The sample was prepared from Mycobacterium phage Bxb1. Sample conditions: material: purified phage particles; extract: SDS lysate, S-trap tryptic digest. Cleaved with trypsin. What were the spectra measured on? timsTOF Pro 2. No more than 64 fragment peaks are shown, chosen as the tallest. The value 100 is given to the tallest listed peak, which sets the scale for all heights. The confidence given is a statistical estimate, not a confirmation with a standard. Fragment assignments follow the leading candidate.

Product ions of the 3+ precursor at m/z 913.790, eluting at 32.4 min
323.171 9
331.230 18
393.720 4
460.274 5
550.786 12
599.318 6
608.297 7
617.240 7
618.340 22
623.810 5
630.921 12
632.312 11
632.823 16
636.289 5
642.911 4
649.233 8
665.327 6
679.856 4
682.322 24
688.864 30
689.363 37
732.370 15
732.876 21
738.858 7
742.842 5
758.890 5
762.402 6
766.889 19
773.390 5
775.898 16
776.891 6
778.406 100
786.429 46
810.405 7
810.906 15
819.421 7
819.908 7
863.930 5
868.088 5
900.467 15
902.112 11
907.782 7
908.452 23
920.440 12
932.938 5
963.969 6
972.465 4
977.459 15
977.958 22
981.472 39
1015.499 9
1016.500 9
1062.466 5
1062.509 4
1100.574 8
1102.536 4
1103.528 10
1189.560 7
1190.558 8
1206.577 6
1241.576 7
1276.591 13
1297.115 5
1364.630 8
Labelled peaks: 323.171 -> int. PPQ | 331.230 -> y3 | 393.720 -> y8^2 | 460.274 -> y4 | 550.786 -> b11^2 | 599.318 -> int. PPQYL | 608.297 -> b6 | 618.340 -> y6 | 623.810 -> b12-NH3^2 | 632.312 -> b12^2 | 665.327 -> b7 | 679.856 -> b13-H2O^2 | 682.322 -> y14^2 | 688.864 -> b13^2 | 689.363 -> b13^2 isotope | 732.370 -> b14^2 | 732.876 -> b14^2 isotope | 738.858 -> y15^2 | 766.889 -> b15-H2O^2 | 775.898 -> b15^2 | 778.406 -> b8 | 786.429 -> y8 | 810.405 -> b16-H2O^2 | 810.906 -> b16-NH3^2 | 819.421 -> b16^2 | 900.467 -> y9 | 907.782 -> precursor-H2O^3 | 920.440 -> b18^2 | 932.938 -> y18^2 | 972.465 -> y19-H2O^2 | 977.459 -> b19^2 | 977.958 -> b19^2 isotope | 981.472 -> y19^2 | 1015.499 -> y10 | 1016.500 -> y10 isotope | 1100.574 -> b11 | 1102.536 -> y11 | 1189.560 -> y12 | 1190.558 -> y12 isotope | 1276.591 -> y13 | 1297.115 -> b26^2
Call: KAASYSGLPPQYLSSSSDNPASAEAIK
Match probability: 99%
Competing matches: none found
Mods: none
Elemental formula: C119H187N31O43
Monoisotopic mass: 2738.3399 Da
Share of listed intensity explained: 78%
Bonds covered: 17 of 26
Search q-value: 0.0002
Species: Mycobacterium phage
Residues whose order the peaks leave open: K1-S6, P10-Q11, P20-A21, S22-A23, A25-I26